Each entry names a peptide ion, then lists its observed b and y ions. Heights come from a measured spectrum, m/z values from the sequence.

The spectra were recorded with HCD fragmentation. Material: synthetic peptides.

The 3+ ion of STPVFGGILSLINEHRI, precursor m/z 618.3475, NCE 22
mz = 132.102 | height = 1 | ion = y1; mz = 189.087 | height = 20 | ion = b2; mz = 213.135 | height = 1 | ion = y3 2+
mz = 288.203 | height = 1 | ion = y2; mz = 385.208 | height = 2 | ion = b4; mz = 391.219 | height = 1 | ion = y6 2+
mz = 425.262 | height = 1 | ion = y3; mz = 532.277 | height = 1 | ion = b5; mz = 554.305 | height = 1 | ion = y4
mz = 632.872 | height = 3 | ion = y11 2+; mz = 661.383 | height = 15 | ion = y12 2+; mz = 668.347 | height = 3 | ion = y5
mz = 734.917 | height = 44 | ion = y13 2+; mz = 781.432 | height = 2 | ion = y6; mz = 784.451 | height = 9 | ion = y14 2+
mz = 832.978 | height = 100 | ion = y15 2+; mz = 894.516 | height = 1 | ion = y7; mz = 981.548 | height = 1 | ion = y8
mz = 1094.632 | height = 1 | ion = y9

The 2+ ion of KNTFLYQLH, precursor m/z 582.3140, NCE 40
mz = 156.077 | height = 100 | ion = y1; mz = 269.161 | height = 27 | ion = y2; mz = 344.193 | height = 5 | ion = b3
mz = 397.219 | height = 5 | ion = y3; mz = 461.245 | height = 1 | ion = y7 2+; mz = 491.261 | height = 2 | ion = b4
mz = 560.283 | height = 8 | ion = y4; mz = 604.345 | height = 5 | ion = b5; mz = 673.367 | height = 4 | ion = y5
mz = 767.409 | height = 3 | ion = b6; mz = 895.467 | height = 1 | ion = b7; mz = 921.483 | height = 2 | ion = y7
mz = 1008.551 | height = 1 | ion = b8; mz = 1035.526 | height = 1 | ion = y8

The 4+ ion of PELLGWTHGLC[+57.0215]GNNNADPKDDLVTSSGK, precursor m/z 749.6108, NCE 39
mz = 147.113 | height = 17 | ion = y1; mz = 204.134 | height = 25 | ion = y2; mz = 227.103 | height = 100 | ion = b2
mz = 291.166 | height = 24 | ion = y3; mz = 340.187 | height = 41 | ion = b3; mz = 378.198 | height = 22 | ion = y4
mz = 453.271 | height = 4 | ion = b4; mz = 461.230 | height = 2 | ion = y9 2+; mz = 479.246 | height = 36 | ion = y5
mz = 496.253 | height = 5 | ion = b9 2+; mz = 525.277 | height = 10 | ion = y10 2+; mz = 552.795 | height = 1 | ion = b10 2+
mz = 573.804 | height = 26 | ion = y11 2+; mz = 578.314 | height = 14 | ion = y6; mz = 691.398 | height = 6 | ion = y7
mz = 696.372 | height = 2 | ion = b6; mz = 718.343 | height = 1 | ion = b13 2+; mz = 806.425 | height = 8 | ion = y8
mz = 866.411 | height = 2 | ion = y17 2+; mz = 921.452 | height = 23 | ion = y9; mz = 925.418 | height = 3 | ion = b17 2+
mz = 1049.547 | height = 5 | ion = y10; mz = 1146.600 | height = 19 | ion = y11; mz = 1261.627 | height = 2 | ion = y12

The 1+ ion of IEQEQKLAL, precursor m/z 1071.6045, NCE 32
mz = 243.134 | height = 29 | ion = b2; mz = 371.193 | height = 63 | ion = b3; mz = 444.318 | height = 40 | ion = y4
mz = 500.235 | height = 65 | ion = b4; mz = 628.294 | height = 53 | ion = b5; mz = 756.389 | height = 39 | ion = b6
mz = 869.473 | height = 100 | ion = b7; mz = 940.510 | height = 43 | ion = b8

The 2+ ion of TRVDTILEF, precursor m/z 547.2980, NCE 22
mz = 166.086 | height = 55 | ion = y1; mz = 258.156 | height = 1 | ion = b2; mz = 295.129 | height = 23 | ion = y2
mz = 343.695 | height = 4 | ion = b6 2+; mz = 357.224 | height = 1 | ion = b3; mz = 400.237 | height = 18 | ion = b7 2+
mz = 408.213 | height = 11 | ion = y3; mz = 464.759 | height = 24 | ion = b8 2+; mz = 472.251 | height = 2 | ion = b4
mz = 521.297 | height = 1 | ion = y4; mz = 573.299 | height = 6 | ion = b5; mz = 686.383 | height = 65 | ion = b6
mz = 799.467 | height = 100 | ion = b7; mz = 928.510 | height = 83 | ion = b8

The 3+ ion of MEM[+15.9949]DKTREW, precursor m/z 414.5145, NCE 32
mz = 205.097 | height = 16 | ion = y1; mz = 261.090 | height = 5 | ion = b2; mz = 360.195 | height = 15 | ion = y5 2+
mz = 417.709 | height = 13 | ion = y6 2+; mz = 490.241 | height = 27 | ion = y3; mz = 491.227 | height = 29 | ion = y7 2+
mz = 555.748 | height = 24 | ion = y8 2+; mz = 591.289 | height = 100 | ion = y4; mz = 719.383 | height = 35 | ion = y5
mz = 834.410 | height = 46 | ion = y6

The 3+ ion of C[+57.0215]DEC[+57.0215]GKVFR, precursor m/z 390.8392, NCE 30
mz = 175.119 | height = 74 | ion = y1; mz = 275.179 | height = 2 | ion = y4 2+; mz = 276.065 | height = 8 | ion = b2
mz = 303.690 | height = 21 | ion = y5 2+; mz = 322.187 | height = 64 | ion = y2; mz = 383.705 | height = 61 | ion = y6 2+
mz = 405.107 | height = 9 | ion = b3; mz = 421.256 | height = 100 | ion = y3; mz = 448.226 | height = 27 | ion = y7 2+
mz = 505.740 | height = 60 | ion = y8 2+; mz = 549.351 | height = 15 | ion = y4; mz = 606.372 | height = 55 | ion = y5
mz = 766.403 | height = 26 | ion = y6

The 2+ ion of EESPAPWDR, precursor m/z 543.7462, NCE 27
mz = 175.119 | height = 13 | ion = y1; mz = 259.092 | height = 16 | ion = b2; mz = 287.143 | height = 13 | ion = y4 2+
mz = 322.661 | height = 4 | ion = y5 2+; mz = 346.124 | height = 5 | ion = b3; mz = 371.188 | height = 46 | ion = y6 2+
mz = 414.704 | height = 31 | ion = y7 2+; mz = 476.225 | height = 4 | ion = y3; mz = 573.278 | height = 100 | ion = y4
mz = 644.315 | height = 19 | ion = y5; mz = 741.368 | height = 58 | ion = y6; mz = 828.400 | height = 33 | ion = y7

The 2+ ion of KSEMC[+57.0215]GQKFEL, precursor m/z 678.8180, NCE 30
mz = 132.102 | height = 8 | ion = y1; mz = 216.134 | height = 13 | ion = b2; mz = 261.145 | height = 8 | ion = y2
mz = 345.177 | height = 13 | ion = b3; mz = 408.213 | height = 12 | ion = y3; mz = 475.215 | height = 6 | ion = b8 2+
mz = 476.217 | height = 17 | ion = b4; mz = 536.308 | height = 30 | ion = y4; mz = 548.749 | height = 68 | ion = b9 2+
mz = 613.271 | height = 100 | ion = b10 2+; mz = 636.248 | height = 20 | ion = b5; mz = 664.366 | height = 3 | ion = y5
mz = 693.269 | height = 14 | ion = b6; mz = 721.388 | height = 13 | ion = y6; mz = 821.328 | height = 59 | ion = b7
mz = 881.419 | height = 20 | ion = y7; mz = 949.423 | height = 50 | ion = b8; mz = 1012.459 | height = 10 | ion = y8
mz = 1096.491 | height = 15 | ion = b9; mz = 1141.502 | height = 8 | ion = y9; mz = 1228.534 | height = 22 | ion = y10

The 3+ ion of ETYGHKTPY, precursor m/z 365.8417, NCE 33
mz = 182.081 | height = 29 | ion = y1; mz = 279.134 | height = 100 | ion = y2; mz = 323.171 | height = 49 | ion = y5 2+
mz = 351.682 | height = 55 | ion = y6 2+; mz = 380.182 | height = 10 | ion = y3; mz = 433.214 | height = 27 | ion = y7 2+
mz = 483.738 | height = 3 | ion = y8 2+; mz = 508.277 | height = 13 | ion = y4; mz = 645.336 | height = 6 | ion = y5
mz = 702.357 | height = 8 | ion = y6

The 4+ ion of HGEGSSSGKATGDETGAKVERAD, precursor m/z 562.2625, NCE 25
mz = 134.045 | height = 15 | ion = y1; mz = 195.088 | height = 9 | ion = b2; mz = 359.198 | height = 7 | ion = y6 2+
mz = 414.186 | height = 6 | ion = b9 2+; mz = 449.704 | height = 16 | ion = b10 2+; mz = 473.751 | height = 76 | ion = y9 2+
mz = 473.895 | height = 7 | ion = y14 3+; mz = 490.226 | height = 8 | ion = y4; mz = 500.228 | height = 9 | ion = b11 2+
mz = 538.273 | height = 26 | ion = y10 2+; mz = 586.252 | height = 39 | ion = b13 2+; mz = 589.294 | height = 31 | ion = y5
mz = 624.297 | height = 19 | ion = y12 2+; mz = 641.640 | height = 11 | ion = y20 3+; mz = 642.248 | height = 7 | ion = b7
mz = 650.774 | height = 37 | ion = b14 2+; mz = 674.821 | height = 46 | ion = y13 2+; mz = 684.654 | height = 23 | ion = y21 3+
mz = 699.269 | height = 20 | ion = b8; mz = 703.661 | height = 72 | ion = y22 3+; mz = 710.339 | height = 100 | ion = y14 2+
mz = 717.389 | height = 11 | ion = y6; mz = 729.808 | height = 7 | ion = b16 2+; mz = 765.327 | height = 15 | ion = b17 2+

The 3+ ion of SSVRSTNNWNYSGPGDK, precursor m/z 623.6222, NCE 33
mz = 147.113 | height = 8 | ion = y1; mz = 175.071 | height = 6 | ion = b2; mz = 262.140 | height = 9 | ion = y2
mz = 319.161 | height = 5 | ion = y3; mz = 362.169 | height = 1 | ion = y7 2+; mz = 366.685 | height = 1 | ion = b7 2+
mz = 416.214 | height = 38 | ion = y4; mz = 423.707 | height = 5 | ion = b8 2+; mz = 430.241 | height = 9 | ion = b4
mz = 473.235 | height = 55 | ion = y5; mz = 516.747 | height = 6 | ion = b9 2+; mz = 560.267 | height = 81 | ion = y6
mz = 573.768 | height = 4 | ion = b10 2+; mz = 655.300 | height = 8 | ion = b11 2+; mz = 723.331 | height = 67 | ion = y7
mz = 732.363 | height = 36 | ion = b7; mz = 837.374 | height = 77 | ion = y8; mz = 846.406 | height = 100 | ion = b8
mz = 847.898 | height = 5 | ion = y15 2+; mz = 861.877 | height = 1 | ion = b16 2+; mz = 1023.453 | height = 9 | ion = y9
mz = 1032.486 | height = 9 | ion = b9; mz = 1137.496 | height = 1 | ion = y10; mz = 1146.529 | height = 10 | ion = b10

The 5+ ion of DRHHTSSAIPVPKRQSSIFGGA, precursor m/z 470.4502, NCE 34
mz = 147.076 | height = 33 | ion = y2; mz = 204.098 | height = 4 | ion = y3; mz = 205.101 | height = 6 | ion = b3 2+
mz = 272.135 | height = 2 | ion = b2; mz = 273.630 | height = 4 | ion = b4 2+; mz = 298.139 | height = 1 | ion = b8 3+
mz = 324.154 | height = 10 | ion = b5 2+; mz = 351.166 | height = 1 | ion = y4; mz = 367.670 | height = 6 | ion = b6 2+
mz = 368.184 | height = 3 | ion = b10 3+; mz = 409.194 | height = 9 | ion = b3; mz = 411.186 | height = 19 | ion = b7 2+
mz = 416.235 | height = 1 | ion = y12 3+; mz = 446.705 | height = 100 | ion = b8 2+; mz = 464.250 | height = 1 | ion = y5
mz = 476.257 | height = 1 | ion = b13 3+; mz = 503.247 | height = 77 | ion = b9 2+; mz = 525.788 | height = 3 | ion = y10 2+
mz = 546.253 | height = 6 | ion = b4; mz = 551.773 | height = 6 | ion = b10 2+; mz = 574.315 | height = 3 | ion = y11 2+
mz = 601.307 | height = 4 | ion = b11 2+; mz = 628.998 | height = 3 | ion = b17 3+; mz = 672.375 | height = 2 | ion = y13 2+
mz = 734.333 | height = 1 | ion = b6; mz = 892.402 | height = 9 | ion = b8; mz = 1005.486 | height = 7 | ion = b9
mz = 1201.607 | height = 1 | ion = b11

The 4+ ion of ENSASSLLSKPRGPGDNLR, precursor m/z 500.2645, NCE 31
mz = 175.119 | height = 9 | ion = y1; mz = 244.093 | height = 5 | ion = b2; mz = 288.203 | height = 3 | ion = y2
mz = 399.555 | height = 4 | ion = y11 3+; mz = 402.246 | height = 8 | ion = y3; mz = 437.249 | height = 11 | ion = y12 3+
mz = 443.237 | height = 8 | ion = b13 3+; mz = 474.944 | height = 13 | ion = y13 3+; mz = 491.265 | height = 51 | ion = y9 2+
mz = 503.955 | height = 26 | ion = y14 3+; mz = 532.965 | height = 100 | ion = y15 3+; mz = 555.312 | height = 17 | ion = y10 2+
mz = 556.644 | height = 33 | ion = y16 3+; mz = 585.655 | height = 35 | ion = y17 3+; mz = 598.828 | height = 95 | ion = y11 2+
mz = 635.841 | height = 2 | ion = b12 2+; mz = 655.370 | height = 81 | ion = y12 2+; mz = 671.347 | height = 6 | ion = y6
mz = 711.912 | height = 24 | ion = y13 2+; mz = 728.369 | height = 3 | ion = y7; mz = 755.428 | height = 22 | ion = y14 2+
mz = 798.944 | height = 24 | ion = y15 2+; mz = 834.463 | height = 4 | ion = y16 2+